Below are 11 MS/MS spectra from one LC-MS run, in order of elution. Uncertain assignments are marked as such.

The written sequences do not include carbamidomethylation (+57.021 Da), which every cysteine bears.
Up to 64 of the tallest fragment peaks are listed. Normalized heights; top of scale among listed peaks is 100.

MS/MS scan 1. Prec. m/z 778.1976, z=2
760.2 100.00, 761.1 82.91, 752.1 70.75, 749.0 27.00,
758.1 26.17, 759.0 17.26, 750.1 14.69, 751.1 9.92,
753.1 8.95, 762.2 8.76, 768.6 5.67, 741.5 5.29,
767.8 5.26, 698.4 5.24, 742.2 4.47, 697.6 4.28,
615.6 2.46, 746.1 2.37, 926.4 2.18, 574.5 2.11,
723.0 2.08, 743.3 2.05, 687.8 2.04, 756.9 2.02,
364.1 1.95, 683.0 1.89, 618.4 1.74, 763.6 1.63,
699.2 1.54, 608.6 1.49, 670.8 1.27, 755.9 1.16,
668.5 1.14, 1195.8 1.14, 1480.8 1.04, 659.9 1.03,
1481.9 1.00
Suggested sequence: none found

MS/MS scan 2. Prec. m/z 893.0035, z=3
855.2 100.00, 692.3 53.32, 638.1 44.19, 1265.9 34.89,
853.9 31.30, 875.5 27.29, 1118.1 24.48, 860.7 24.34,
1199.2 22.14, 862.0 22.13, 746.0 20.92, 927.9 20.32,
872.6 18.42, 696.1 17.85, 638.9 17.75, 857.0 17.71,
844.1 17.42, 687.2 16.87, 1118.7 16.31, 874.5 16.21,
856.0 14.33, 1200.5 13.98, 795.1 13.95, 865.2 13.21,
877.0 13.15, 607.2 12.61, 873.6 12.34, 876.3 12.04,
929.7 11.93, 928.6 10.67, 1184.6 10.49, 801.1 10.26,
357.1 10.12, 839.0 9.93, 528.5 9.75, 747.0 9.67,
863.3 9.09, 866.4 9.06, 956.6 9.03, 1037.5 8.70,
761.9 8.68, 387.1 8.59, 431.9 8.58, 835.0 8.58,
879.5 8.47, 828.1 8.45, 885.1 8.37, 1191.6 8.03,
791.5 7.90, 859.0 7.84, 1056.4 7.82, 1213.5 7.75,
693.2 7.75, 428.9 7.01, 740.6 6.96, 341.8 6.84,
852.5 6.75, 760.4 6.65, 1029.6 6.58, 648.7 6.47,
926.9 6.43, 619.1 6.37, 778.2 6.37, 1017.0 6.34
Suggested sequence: none found

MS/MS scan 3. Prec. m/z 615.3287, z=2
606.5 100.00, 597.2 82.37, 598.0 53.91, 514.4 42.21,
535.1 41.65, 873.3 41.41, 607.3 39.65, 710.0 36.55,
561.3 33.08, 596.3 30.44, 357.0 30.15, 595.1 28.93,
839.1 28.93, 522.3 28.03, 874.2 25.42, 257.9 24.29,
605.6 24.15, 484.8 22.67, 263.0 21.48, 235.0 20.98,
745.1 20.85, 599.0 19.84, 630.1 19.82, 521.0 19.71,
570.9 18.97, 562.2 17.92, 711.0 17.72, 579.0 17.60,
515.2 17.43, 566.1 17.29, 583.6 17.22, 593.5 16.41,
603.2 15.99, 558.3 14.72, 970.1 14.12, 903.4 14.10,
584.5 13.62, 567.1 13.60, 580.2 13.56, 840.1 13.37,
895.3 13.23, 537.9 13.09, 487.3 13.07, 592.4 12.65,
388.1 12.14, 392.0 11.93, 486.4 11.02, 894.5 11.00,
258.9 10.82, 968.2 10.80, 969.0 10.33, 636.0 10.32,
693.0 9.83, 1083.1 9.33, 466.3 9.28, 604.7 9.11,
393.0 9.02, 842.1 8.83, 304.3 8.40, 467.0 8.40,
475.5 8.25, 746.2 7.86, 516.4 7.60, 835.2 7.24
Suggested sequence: DAAVQQTQQLK (fairly confident)
PTMs: none | Formula: C51H88N16O19
Fragment ions: 606.5 [prec-H2O++] | 873.3 [y7] | 357.0 [b4] | 595.1 [b6-H2O] | 522.3 [y9++] | 874.2 [y7 isotope] | 257.9 [b3] | 745.1 [y6] | 388.1 [y3] | 467.0 [b5-H2O] | 746.2 [y6 isotope]

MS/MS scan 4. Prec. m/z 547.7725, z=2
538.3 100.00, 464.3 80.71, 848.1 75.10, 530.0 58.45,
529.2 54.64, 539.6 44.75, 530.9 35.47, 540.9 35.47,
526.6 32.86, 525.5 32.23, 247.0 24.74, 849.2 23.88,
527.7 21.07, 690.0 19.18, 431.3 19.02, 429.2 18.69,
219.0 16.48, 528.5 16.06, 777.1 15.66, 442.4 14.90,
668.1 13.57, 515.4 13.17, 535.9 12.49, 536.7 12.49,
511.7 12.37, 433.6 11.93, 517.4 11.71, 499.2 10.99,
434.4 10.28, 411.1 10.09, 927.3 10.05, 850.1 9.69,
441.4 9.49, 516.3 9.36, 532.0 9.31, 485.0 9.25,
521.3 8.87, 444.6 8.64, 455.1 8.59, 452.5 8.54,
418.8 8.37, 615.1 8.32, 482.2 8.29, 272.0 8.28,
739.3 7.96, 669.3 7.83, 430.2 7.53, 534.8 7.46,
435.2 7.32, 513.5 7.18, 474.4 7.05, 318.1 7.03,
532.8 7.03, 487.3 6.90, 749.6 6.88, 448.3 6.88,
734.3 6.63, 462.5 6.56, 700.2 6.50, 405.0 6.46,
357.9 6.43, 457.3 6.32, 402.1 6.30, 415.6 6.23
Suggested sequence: FVASPETDTK (tentative)
Fragment ions: 538.3 [prec-H2O++] | 848.1 [y8] | 539.6 [prec-NH3++] | 247.0 [b2] | 849.2 [y8 isotope] | 690.0 [y6] | 219.0 [a2] | 777.1 [y7] | 318.1 [b3] | 405.0 [b4]

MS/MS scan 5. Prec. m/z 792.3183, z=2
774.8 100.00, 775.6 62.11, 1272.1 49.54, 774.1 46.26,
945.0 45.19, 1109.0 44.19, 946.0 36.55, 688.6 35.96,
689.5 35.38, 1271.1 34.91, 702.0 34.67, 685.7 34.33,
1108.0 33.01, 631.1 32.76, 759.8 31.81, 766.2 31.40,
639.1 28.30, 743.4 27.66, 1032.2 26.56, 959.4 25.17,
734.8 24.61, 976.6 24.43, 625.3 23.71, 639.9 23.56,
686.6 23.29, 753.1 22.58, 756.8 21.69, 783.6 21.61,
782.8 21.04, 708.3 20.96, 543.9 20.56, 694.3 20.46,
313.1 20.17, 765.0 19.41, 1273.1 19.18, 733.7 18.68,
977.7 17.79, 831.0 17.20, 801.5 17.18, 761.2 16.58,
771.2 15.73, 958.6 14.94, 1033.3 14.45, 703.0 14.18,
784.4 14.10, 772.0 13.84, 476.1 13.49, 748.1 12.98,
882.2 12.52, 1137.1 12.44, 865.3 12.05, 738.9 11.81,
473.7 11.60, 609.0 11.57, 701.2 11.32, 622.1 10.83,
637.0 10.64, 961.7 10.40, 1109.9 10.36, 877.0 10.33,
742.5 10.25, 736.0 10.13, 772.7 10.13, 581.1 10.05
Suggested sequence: unidentified

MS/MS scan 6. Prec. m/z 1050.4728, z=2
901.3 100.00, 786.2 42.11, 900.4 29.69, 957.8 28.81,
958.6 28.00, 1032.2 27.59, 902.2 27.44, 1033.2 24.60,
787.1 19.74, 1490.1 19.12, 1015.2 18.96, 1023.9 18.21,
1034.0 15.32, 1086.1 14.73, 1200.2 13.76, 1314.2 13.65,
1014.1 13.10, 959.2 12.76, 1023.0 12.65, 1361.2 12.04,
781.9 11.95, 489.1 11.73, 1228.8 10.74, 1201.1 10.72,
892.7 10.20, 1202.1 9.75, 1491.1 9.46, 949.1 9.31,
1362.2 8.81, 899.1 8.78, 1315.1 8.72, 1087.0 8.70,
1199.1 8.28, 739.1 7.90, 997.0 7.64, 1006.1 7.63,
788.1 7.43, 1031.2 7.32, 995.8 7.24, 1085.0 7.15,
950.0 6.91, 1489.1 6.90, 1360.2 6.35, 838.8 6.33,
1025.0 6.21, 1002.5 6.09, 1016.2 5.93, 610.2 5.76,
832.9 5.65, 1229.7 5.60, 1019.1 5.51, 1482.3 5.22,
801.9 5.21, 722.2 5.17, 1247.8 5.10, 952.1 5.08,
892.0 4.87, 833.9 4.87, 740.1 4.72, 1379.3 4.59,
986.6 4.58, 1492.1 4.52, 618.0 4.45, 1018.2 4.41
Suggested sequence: no reliable match

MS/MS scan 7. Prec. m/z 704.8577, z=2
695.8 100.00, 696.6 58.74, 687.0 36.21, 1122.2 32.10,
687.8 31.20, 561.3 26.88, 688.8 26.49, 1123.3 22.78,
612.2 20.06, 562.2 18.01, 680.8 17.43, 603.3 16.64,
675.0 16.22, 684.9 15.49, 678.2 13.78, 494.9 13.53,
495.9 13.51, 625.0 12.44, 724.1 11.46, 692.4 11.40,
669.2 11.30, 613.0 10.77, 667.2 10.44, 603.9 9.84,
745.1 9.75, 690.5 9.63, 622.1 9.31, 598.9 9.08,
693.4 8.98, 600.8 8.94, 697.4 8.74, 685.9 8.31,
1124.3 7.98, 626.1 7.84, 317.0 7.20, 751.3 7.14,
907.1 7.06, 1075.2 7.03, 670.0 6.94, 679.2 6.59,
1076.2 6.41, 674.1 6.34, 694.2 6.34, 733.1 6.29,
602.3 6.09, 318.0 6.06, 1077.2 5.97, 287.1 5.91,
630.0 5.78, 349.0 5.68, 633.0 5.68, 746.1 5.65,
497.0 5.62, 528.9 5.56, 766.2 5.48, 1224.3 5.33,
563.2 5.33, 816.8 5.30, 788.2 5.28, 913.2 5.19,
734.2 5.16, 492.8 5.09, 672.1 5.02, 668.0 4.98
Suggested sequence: GQTPTSLVEFSSR (tentative)
Fragment ions: 695.8 [prec-H2O++] | 1122.2 [y10] | 1123.3 [y10 isotope] | 612.2 [y11++] | 603.3 [y11-H2O++] | 684.9 [b7] | 625.0 [y5] | 724.1 [y6] | 667.2 [b7-H2O or y12-H2O++] | 685.9 [b7 isotope] | 907.1 [y8-NH3] | 349.0 [y3] | 766.2 [b8-H2O] | 913.2 [b9]

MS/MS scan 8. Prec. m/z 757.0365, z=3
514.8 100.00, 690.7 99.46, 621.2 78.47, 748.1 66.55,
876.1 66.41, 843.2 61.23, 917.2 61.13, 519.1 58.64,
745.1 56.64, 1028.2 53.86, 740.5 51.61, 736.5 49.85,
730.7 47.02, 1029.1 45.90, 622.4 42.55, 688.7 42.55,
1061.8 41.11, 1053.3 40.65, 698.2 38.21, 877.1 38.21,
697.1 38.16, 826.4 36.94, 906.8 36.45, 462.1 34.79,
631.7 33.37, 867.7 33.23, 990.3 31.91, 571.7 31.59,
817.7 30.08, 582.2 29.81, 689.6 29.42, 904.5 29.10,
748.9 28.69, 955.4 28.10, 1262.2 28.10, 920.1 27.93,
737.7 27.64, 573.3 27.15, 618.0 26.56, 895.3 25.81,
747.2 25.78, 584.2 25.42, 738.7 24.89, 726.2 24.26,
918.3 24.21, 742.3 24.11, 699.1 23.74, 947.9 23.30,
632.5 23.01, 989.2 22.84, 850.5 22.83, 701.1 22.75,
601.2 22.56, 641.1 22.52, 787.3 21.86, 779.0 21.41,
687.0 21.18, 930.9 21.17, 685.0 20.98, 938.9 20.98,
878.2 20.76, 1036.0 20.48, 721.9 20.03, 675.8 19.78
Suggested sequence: EPMVIGHECAGVIEEVGSEVK (fairly confident)
PTMs: only the fixed ones | Formula: C96H157N25O34S2
Fragment ions: 876.1 [b16++ or y8] | 519.1 [y5] | 688.7 [y13++] | 1061.8 [b20++] | 1053.3 [b9] | 697.1 [b13++] | 826.4 [b15++] | 906.8 [y17++] | 462.1 [y4] | 582.2 [b11-H2O++] | 904.5 [b17++] | 573.3 [y11++] | 618.0 [y6] | 895.3 [b17-H2O++] | 747.2 [y7] | 989.2 [y9] | 850.5 [y16++] | 601.2 [y6-NH3] | 641.1 [b12++] | 938.9 [b18-H2O++]

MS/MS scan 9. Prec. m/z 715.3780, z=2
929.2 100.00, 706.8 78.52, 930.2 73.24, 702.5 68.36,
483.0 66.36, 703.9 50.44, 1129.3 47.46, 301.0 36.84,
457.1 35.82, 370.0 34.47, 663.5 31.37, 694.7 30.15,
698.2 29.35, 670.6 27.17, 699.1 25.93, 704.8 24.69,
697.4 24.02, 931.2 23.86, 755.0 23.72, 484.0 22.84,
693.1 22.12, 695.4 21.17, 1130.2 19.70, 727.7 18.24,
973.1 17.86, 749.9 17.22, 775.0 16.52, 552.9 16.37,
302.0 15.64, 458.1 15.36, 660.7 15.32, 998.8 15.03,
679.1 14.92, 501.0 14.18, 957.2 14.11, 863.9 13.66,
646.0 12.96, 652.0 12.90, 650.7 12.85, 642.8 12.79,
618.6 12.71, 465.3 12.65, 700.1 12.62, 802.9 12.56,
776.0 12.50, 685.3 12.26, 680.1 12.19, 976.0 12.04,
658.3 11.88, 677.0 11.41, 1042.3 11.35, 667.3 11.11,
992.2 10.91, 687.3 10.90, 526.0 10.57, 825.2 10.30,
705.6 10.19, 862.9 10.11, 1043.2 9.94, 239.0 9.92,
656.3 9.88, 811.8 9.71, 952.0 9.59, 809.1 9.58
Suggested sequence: NWSLPDFLPNVK (tentative)
Fragment ions: 929.2 [y8] | 930.2 [y8 isotope] | 483.0 [b4-H2O] | 1129.3 [y10] | 301.0 [b2] | 457.1 [y4] | 370.0 [b3-H2O] | 1130.2 [y10 isotope] | 973.1 [b8] | 501.0 [b4] | 465.3 [y8++] | 658.3 [y11++] | 1042.3 [y9]

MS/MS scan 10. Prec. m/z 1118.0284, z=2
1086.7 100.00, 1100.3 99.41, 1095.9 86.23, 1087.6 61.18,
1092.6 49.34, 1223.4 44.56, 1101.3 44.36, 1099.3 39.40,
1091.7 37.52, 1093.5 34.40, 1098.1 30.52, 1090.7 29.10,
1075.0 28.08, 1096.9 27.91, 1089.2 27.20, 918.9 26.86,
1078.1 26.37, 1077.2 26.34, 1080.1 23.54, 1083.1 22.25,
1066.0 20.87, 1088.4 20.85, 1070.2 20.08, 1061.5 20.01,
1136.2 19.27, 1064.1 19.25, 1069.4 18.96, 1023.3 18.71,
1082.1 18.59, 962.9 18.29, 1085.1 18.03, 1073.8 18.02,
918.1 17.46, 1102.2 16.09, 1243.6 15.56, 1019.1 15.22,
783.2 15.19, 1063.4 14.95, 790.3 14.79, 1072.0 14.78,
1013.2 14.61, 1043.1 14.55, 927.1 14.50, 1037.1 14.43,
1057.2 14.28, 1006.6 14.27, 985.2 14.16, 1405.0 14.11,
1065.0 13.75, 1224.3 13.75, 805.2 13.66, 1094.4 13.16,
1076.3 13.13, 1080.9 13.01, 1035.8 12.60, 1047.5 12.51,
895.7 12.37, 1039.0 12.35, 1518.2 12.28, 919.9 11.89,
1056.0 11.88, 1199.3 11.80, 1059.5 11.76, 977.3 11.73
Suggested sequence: not identified

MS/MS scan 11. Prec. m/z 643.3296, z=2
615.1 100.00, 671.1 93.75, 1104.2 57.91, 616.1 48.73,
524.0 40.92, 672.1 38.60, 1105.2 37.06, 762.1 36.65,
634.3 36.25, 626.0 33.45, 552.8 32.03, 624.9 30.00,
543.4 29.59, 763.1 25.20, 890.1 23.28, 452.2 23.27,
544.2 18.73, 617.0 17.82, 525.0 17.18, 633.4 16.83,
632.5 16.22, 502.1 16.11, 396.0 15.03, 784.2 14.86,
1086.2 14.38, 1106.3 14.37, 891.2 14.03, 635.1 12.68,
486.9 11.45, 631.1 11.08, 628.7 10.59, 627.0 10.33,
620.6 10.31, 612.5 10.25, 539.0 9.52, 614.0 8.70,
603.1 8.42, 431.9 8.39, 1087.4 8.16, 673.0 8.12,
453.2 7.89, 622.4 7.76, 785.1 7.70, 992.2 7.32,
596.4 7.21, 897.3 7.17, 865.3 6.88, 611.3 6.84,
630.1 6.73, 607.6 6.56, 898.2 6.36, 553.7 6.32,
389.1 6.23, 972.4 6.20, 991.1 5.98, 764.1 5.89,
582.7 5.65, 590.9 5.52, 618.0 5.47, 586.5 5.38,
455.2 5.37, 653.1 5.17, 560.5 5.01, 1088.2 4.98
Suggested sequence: no confident match

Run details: The sample was digested using trypsin. These are CID spectra. Expect fragment mass errors of up to 0.5 m/z.